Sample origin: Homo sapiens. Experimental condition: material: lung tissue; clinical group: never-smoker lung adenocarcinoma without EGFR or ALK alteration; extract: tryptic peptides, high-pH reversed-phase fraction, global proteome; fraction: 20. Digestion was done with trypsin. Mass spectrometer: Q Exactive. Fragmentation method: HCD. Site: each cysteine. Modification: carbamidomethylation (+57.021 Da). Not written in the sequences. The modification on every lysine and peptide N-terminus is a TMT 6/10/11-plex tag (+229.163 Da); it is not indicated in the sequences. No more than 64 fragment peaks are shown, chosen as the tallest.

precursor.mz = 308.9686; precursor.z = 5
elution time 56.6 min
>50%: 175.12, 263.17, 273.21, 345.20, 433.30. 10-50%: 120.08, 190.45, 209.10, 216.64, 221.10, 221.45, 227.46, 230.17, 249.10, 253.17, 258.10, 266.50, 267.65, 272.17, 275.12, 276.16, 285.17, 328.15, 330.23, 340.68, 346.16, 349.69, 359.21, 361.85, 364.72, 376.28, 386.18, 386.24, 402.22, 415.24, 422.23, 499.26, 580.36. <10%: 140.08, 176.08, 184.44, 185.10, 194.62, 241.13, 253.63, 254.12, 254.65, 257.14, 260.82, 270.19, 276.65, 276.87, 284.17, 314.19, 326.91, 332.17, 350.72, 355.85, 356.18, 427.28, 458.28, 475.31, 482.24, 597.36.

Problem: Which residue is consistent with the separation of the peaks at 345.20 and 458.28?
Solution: Here the gap is 113.08, a match for leucine or isoleucine (L/I) with its residue mass of 113.08.

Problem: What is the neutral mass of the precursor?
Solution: A neutral mass of 1539.807 Da follows from (m/z − 1.00728) × 5.

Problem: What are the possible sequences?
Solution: DLRNDEHTRR
Match probability: 0.99

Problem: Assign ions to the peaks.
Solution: 175.12 [y1], 216.64 [y3^2+], 285.17 [y4^2+], 190.45 [y4^3+], 349.69 [y5^2+], 361.85 [y8^3+], 345.20 [b1], 458.28 [b2], 364.72 [b4^2+], 422.23 [b5^2+], 314.19 [y2-NH3], 415.24 [y3-NH3], 276.16 [y4-H2O^2+], 276.65 [y4-NH3^2+], 340.68 [y5-H2O^2+], 597.36 [b3-NH3], 386.18 [internal RND], 499.26 [internal LRND], 230.17 [whole tag]